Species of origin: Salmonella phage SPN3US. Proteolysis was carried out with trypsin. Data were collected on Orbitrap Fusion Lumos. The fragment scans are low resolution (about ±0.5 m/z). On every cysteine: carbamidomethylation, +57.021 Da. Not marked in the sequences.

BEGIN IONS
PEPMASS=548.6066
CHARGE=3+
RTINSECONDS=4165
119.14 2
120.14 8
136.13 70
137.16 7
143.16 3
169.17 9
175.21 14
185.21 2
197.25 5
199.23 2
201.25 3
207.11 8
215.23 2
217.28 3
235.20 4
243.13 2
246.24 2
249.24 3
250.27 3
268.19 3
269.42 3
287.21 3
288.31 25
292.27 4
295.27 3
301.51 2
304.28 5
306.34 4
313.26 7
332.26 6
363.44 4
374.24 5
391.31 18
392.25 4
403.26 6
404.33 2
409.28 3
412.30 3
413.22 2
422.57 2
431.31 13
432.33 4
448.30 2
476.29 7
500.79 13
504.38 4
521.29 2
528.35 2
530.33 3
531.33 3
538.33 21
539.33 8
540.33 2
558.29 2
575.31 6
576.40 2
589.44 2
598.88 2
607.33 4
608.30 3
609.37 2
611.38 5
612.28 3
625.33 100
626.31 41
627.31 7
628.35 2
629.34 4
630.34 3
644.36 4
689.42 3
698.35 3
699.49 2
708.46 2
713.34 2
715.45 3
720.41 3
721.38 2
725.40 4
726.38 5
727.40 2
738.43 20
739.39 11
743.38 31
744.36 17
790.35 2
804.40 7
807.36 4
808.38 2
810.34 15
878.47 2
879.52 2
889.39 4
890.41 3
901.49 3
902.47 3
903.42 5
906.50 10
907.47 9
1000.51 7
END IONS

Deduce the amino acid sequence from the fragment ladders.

For the precursor at m/z 548.6066 in charge state 3+, the neutral mass is 1642.798 Da.

For the y series, read from the C-terminus and start from water plus a proton (19.018):
y1 175.21: +156.19 = R
y2 304.28: +129.07 = E
y3 391.31: +87.03 = S
y4 538.33: +147.02 = F
y5 625.33: +87.00 = S
y6 738.43: +113.10 = L/I
y7 901.49: +163.06 = Y
What remains between the final y ion and the whole peptide (MH+)? 742.32 = a gap of unknown composition

b fragments, read from the N-terminus, starting with one proton (1.007):
b2 197.25: +196.24 = a gap (could be P + V, in either order)
b3 268.19: +70.94 = A
b4 431.31: +163.12 = Y
b5 528.35: +97.04 = P
b6 629.34: +100.99 = T
b7 743.38: +114.04 = N
b8 906.50: +163.12 = Y

The steps fix (196.24 Da)AYPTNYLSFSER, where a mass stands for residues that they leave open. Read L as L or I.

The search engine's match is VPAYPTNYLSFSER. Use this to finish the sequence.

Gap 196.24 -> VP (196.121)
The whole peptide comes to 1642.799 Da, against 1642.798 measured.

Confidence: firm
Ion assignments: y5 = 625.33, imm(Y) = 136.13, y5 iso1 = 626.31, b7 = 743.38, y4 = 538.33, y6 = 738.43, y3 = 391.31, b7 iso1 = 744.36, y1 = 175.21, b4 = 431.31, y6 iso1 = 739.39, b8 = 906.50, a2 = 169.17, y4 iso1 = 539.33, imm(F) = 120.14, y3-NH3 = 374.24, y2 = 304.28, b2 = 197.25, b6-H2O = 611.38, b4 iso1 = 432.33, y3 iso1 = 392.25, b6 = 629.34, b3 = 268.19, y2-NH3 = 287.21, y7 = 901.49, b6-H2O iso1 = 612.28, y6-H2O = 720.41, b5 = 528.35